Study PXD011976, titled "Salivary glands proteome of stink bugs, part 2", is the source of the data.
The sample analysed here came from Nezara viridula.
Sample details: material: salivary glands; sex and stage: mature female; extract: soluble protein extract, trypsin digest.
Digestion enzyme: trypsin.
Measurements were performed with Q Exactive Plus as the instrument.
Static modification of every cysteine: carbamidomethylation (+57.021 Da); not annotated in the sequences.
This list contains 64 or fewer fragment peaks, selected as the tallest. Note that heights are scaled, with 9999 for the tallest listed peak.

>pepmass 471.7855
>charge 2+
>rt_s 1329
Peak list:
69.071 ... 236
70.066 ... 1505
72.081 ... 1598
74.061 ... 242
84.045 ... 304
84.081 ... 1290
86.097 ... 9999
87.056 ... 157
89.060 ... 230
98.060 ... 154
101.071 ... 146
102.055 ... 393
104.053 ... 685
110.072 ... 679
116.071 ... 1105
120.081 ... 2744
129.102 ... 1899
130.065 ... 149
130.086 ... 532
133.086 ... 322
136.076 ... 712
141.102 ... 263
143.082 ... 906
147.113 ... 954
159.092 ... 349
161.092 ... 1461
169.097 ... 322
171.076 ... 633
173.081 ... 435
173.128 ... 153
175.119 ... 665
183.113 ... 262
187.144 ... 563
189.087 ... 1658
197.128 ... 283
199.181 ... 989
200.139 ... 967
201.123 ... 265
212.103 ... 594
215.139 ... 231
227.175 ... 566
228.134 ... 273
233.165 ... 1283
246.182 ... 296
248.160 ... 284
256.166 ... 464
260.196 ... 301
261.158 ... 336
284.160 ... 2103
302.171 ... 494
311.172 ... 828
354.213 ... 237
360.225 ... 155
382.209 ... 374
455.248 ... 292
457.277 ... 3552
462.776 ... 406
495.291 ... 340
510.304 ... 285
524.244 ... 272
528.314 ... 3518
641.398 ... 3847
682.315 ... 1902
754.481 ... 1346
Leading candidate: STILAPNVK 99%
Modifications: none | Molecular formula: C42H75N11O13 | Theoretical neutral mass: 941.5546 Da | Precursor error: +2.0 ppm | Intensity explained: 70% | Cleavages seen: 7 of 8 | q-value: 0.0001
Ion assignments: 70.07 is imm(P); 72.08 is imm(V); 74.06 is imm(T); 84.08 is imm(K-NH3); 86.10 is imm(L/I); 87.06 is imm(N); 129.10 is y1-H2O; 130.09 is y1-NH3; 141.10 is int. AP-CO; 147.11 is y1; 161.09 is a2; 169.10 is int. AP; 171.08 is b2-H2O; 187.14 is int. TI-CO; 189.09 is b2; 197.13 is int. TI-H2O; 199.18 is int. IL-CO; 212.10 is int. PN; 215.14 is int. TI; 227.18 is int. IL; 246.18 is y2; 284.16 is b3-H2O; 302.17 is b3; 311.17 is int. PNV; 360.23 is y3; 382.21 is int. APNV; 457.28 is y4; 462.78 is precursor-H2O++; 528.31 is y5; 641.40 is y6; 754.48 is y7